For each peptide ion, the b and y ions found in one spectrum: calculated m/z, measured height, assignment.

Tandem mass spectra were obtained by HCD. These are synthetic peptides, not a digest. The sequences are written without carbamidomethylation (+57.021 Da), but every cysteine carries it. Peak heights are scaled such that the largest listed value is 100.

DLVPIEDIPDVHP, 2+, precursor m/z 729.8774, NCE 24
116.071	2	y1
229.118	21	b2
253.130	2	y2
328.187	8	b3
352.198	2	y3
425.239	1	b4
564.278	8	y5
566.288	100	y10++
615.822	10	y11++
677.362	2	y6
792.389	4	y7
921.431	6	y8
1034.515	1	y9
1131.568	30	y10

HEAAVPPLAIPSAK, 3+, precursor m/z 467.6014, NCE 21
147.113	1	y1
201.621	1	y4++
218.150	1	y2
254.629	1	b5++
258.163	1	y5++
267.109	3	b2
303.156	27	b6++
305.182	1	y3
338.146	1	b3
350.224	1	y7++
351.682	10	b7++
398.750	8	y8++
402.235	14	y4
408.224	3	b8++
409.183	13	b4
443.743	3	b9++
447.276	100	y9++
496.811	1	y10++
508.251	90	b5
515.319	6	y5
586.356	22	y6
605.304	3	b6
699.440	11	y7
796.493	35	y8
815.441	1	b8
886.478	2	b9
893.545	2	y9

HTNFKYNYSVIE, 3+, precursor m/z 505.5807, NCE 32
148.060	100	y1
239.114	18	b2
261.145	21	y2
453.217	13	b7++
500.225	15	b4
534.749	10	b8++
578.265	13	b9++
627.799	6	b10++
628.320	14	b5
791.383	6	b6
905.426	13	b7

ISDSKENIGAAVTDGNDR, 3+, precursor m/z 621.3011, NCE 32
175.119	33	y1
201.123	30	b2
461.210	48	y4
472.738	7	b9++
508.256	16	b10++
543.775	8	b11++
576.237	33	y5
660.320	6	b6
677.285	100	y6
730.360	10	y14++
774.363	21	b7
776.353	37	y7
831.390	15	y16++
847.390	25	y8
887.447	10	b8
918.428	11	y9
975.449	19	y10
1086.543	11	b11

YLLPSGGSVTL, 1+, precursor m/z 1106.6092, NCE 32
233.150	6	y2
277.155	42	b2
332.218	1	y3
390.239	7	b3
419.250	1	y4
476.271	1	y5
487.292	3	b4
533.293	3	y6
574.324	1	b5
620.325	5	y7
631.345	2	b6
688.366	3	b7
717.378	100	y8
775.398	5	b8
830.462	17	y9
874.467	2	b9
975.515	2	b10

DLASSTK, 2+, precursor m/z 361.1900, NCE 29
147.113	100	y1
229.118	21	b2
248.160	18	y2
300.155	3	b3
303.676	1	y6++
335.193	14	y3
422.225	28	y4
493.262	90	y5
575.267	20	b6
606.346	1	y6

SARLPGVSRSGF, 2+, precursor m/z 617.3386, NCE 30
159.076	8	b2
166.086	18	y1
223.108	12	y2
310.140	9	y3
315.178	41	b3
403.711	11	y8++
428.262	25	b4
460.253	7	y9++
462.772	31	b9++
506.288	11	b10++
534.799	9	b11++
553.273	6	y5
573.823	6	y11++
582.336	6	b6
681.404	19	b7
709.363	9	y7
768.436	6	b8
806.416	100	y8
919.500	28	y9